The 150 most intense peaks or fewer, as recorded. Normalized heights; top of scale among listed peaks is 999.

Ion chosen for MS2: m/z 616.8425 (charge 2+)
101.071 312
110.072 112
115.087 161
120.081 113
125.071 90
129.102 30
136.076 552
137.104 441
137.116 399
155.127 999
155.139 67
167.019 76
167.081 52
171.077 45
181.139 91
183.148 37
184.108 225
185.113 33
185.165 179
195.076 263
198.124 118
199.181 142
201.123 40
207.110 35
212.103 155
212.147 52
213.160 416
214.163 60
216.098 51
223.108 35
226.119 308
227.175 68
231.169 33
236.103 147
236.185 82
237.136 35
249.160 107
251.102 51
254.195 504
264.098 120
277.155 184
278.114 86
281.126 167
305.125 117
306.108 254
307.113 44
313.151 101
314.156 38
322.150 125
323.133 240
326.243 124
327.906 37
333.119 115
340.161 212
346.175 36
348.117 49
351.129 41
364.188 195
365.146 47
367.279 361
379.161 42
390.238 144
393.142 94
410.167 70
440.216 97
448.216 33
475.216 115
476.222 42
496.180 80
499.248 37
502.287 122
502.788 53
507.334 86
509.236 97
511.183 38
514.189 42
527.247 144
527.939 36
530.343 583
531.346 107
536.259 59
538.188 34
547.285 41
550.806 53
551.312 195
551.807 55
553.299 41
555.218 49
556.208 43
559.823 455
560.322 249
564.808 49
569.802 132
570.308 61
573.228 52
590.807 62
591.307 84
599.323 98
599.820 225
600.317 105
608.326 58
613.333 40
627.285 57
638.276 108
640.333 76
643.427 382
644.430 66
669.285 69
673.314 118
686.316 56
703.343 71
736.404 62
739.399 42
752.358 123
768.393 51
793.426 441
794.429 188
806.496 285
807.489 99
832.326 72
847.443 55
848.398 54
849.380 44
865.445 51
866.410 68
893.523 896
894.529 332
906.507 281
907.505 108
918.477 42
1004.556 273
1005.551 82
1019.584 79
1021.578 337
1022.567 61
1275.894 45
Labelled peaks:
y1: 155.127
y7: 893.523
y4: 530.343
Y immonium: 136.076
y2: 254.195
y9^2: 559.823
int(LV): 213.160
y1-H2O: 137.116
y5: 643.427
y3: 367.279
y8: 1021.578
y7+i: 894.529
Q immonium: 101.071
int(PQ): 226.119
y6: 806.496
y8-NH3: 1004.556
b2-NH3: 195.076
y9^2+i: 560.322
b3-NH3: 323.133
a2: 184.108
b3: 340.161
y9-NH3^2: 551.312
int(SYL): 364.188
int(YL): 277.155
int(LV-CO): 185.165
b2: 212.103
int(SYLY): 527.247
int(LYL): 390.238
b3-H2O: 322.150
int(PQSYLY): 752.358
y8-H2O^2: 502.287
int(PQ-CO): 198.124
y4+i: 531.346
int(YL-CO): 249.160
int(PQS): 313.151
int(YLY): 440.216
y2-H2O: 236.185
y8-NH3+i: 1005.551
b6: 703.343
b4-NH3: 410.167
b7: 866.410
y5+i: 644.430
int(LV)+i: 214.163
parent-NH3^2: 608.326
b6-NH3: 686.316
b7-H2O: 848.398
y8-H2O^2+i: 502.788
b5-NH3: 573.228
int(QS): 216.098
int(SY): 251.102
b7-NH3: 849.380
int(QSY): 379.161
int(YLYL): 553.299
int(PQS)+i: 314.156
int(SYL-H2O): 346.175
int(SY-CO): 223.108
a2+i: 185.113
Top hit: NPQSYLYLVK[+8.0142]
Reliability: 99%
Mods: a heavy SILAC label on K10
Calculated monoisotopic mass: 1231.6692 Da
Matched intensity: 63%
Backbone bonds with an ion: 9 of 9
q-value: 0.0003
Protein match: Unconventional myosin-Ic (MYO1C, O00159)
Species: Homo sapiens

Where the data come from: Material from Homo sapiens was analysed. Sample details: strain: SNU-1; material: cells; health: stomach cancer; fraction: fraction 7. Peptides were produced with trypsin as the protease. Spectra were acquired by HCD fragmentation; the instrument was Q Exactive.